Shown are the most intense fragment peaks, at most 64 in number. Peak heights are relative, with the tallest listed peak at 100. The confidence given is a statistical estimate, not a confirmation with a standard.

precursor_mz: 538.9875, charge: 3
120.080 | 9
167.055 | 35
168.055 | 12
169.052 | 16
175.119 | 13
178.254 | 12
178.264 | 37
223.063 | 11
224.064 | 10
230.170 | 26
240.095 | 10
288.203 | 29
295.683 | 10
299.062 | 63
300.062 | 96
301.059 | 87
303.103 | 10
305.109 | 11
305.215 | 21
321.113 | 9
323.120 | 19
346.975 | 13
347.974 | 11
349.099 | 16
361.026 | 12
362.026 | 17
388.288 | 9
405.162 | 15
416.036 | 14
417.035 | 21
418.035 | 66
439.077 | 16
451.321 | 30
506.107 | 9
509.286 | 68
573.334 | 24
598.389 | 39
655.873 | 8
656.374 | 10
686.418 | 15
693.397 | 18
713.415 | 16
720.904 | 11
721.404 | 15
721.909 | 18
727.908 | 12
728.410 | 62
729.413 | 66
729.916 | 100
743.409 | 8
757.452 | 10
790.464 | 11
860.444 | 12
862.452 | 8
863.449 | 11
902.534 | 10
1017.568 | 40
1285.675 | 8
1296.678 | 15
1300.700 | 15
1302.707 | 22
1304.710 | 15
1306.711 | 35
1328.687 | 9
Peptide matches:
1. [+304.2071]-REIAQDFK[+304.2071]	good
Modified residues: a TMTpro tag on the N-terminus and a TMTpro tag on K8
Calculated monoisotopic mass: 1613.9386 Da
Bonds covered: 4 of 7
Observed mass: 1613.941 Da
Specificity: one end was not made by the enzyme
Order not fixed by the main ion series: R1-E2, I3-Q5
Matched peaks:
120.080 | 9 [imm(F)]
167.055 | 35 [?]
168.055 | 12 [?]
169.052 | 16 [?]
175.119 | 13 [?]
178.254 | 12 [?]
178.264 | 37 [?]
223.063 | 11 [?]
224.064 | 10 [?]
230.170 | 26 [?]
240.095 | 10 [?]
288.203 | 29 [?]
295.683 | 10 [b2++]
299.062 | 63 [?]
300.062 | 96 [?]
301.059 | 87 [?]
303.103 | 10 [?]
305.109 | 11 [?]
305.215 | 21 [whole tag]
321.113 | 9 [?]
323.120 | 19 [?]
346.975 | 13 [?]
347.974 | 11 [?]
349.099 | 16 [?]
361.026 | 12 [?]
362.026 | 17 [?]
388.288 | 9 [?]
405.162 | 15 [?]
416.036 | 14 [?]
417.035 | 21 [?]
418.035 | 66 [?]
439.077 | 16 [?]
451.321 | 30 [y1]
506.107 | 9 [?]
509.286 | 68 [b6++]
573.334 | 24 [b2-NH3]
598.389 | 39 [y2]
655.873 | 8 [?]
656.374 | 10 [?]
686.418 | 15 [b3-NH3]
693.397 | 18 [?]
713.415 | 16 [y3]
720.904 | 11 [?]
721.404 | 15 [?]
721.909 | 18 [?]
727.908 | 12 [?]
728.410 | 62 [?]
729.413 | 66 [?]
729.916 | 100 [?]
743.409 | 8 [?]
757.452 | 10 [b4-NH3]
790.464 | 11 [?]
860.444 | 12 [?]
862.452 | 8 [?]
863.449 | 11 [?]
902.534 | 10 [b5]
1017.568 | 40 [b6]
1285.675 | 8 [?]
1296.678 | 15 [?]
1300.700 | 15 [?]
1302.707 | 22 [?]
1304.710 | 15 [?]
1306.711 | 35 [?]
1328.687 | 9 [?]

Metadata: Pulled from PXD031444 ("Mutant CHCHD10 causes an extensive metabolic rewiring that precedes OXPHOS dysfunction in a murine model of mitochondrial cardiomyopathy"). Sample: Mus musculus. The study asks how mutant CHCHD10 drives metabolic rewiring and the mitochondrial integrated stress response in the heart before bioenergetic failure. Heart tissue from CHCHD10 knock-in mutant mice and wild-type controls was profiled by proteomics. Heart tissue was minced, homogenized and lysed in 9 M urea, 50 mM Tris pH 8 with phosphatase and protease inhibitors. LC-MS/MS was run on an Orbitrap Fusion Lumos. Conditions of this sample: material: heart. Proteolysis: trypsin. Setup: Orbitrap Fusion Lumos, HCD.